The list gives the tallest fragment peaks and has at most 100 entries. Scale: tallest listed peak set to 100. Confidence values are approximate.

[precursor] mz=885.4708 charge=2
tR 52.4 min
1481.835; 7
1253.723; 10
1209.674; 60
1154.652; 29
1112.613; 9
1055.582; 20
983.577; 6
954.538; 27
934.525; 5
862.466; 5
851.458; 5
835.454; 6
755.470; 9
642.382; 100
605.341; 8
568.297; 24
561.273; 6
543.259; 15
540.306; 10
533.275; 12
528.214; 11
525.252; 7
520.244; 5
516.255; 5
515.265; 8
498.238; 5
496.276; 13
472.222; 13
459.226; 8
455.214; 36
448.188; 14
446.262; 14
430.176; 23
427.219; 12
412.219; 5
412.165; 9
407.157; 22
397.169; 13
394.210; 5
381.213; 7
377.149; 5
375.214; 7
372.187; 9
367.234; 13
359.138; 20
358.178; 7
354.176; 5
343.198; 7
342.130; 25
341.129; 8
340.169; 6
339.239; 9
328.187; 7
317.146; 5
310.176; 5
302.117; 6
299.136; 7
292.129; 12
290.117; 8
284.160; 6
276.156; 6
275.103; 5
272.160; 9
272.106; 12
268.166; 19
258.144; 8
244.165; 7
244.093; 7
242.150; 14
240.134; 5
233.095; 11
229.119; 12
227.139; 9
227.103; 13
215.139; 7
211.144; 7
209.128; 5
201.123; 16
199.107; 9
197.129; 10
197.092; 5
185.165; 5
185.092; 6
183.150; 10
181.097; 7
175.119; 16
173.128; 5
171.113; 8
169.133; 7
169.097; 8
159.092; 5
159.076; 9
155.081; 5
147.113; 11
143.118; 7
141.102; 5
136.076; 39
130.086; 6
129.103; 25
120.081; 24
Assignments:
y1 147.113
y2 276.156
y4 446.262
y6 642.382
y7 755.470
y9 983.577
y10 1112.613
y11 1209.674
y11^2 605.341
b2 159.076
b3 290.117
b5 448.188
b6 561.273
y1-H2O 129.103
y1-NH3 130.086
y2-H2O 258.144
b3-H2O 272.106
b5-H2O 430.176
b6-H2O 543.259
a6 533.275
int(GIP) 268.166
int(TGI) 272.160
int(PED) 342.130
int(PVAV) 367.234
int(SMTG) 377.149
int(IPED) 455.214
int(PVAVE) 496.276
int(PEDII) 568.297
Likeliest peptide: ASMTGIPEDIIPVAVEK
Match confidence: 99%
Competing matches: -
PTMs: none; Share of listed intensity explained: 42%; Backbone bonds with an ion: 11 of 16; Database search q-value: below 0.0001; Source protein: Carboxylesterase 1F (Ces1f, Q91WU0); Species: Mus musculus; Termini: one end was not made by the enzyme; Order taken from the database: A1-S2, T4-G5, D9-I10, P12-V13, A14-V15

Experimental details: Species of origin: Mus musculus. Conditions of this sample: material: kidney mitochondrial membranes; genotype: wild type; health: healthy; time: age 4-5 weeks. The peptides result from digestion with trypsin. Peptides were fragmented with HCD and the spectra were recorded on Q Exactive HF.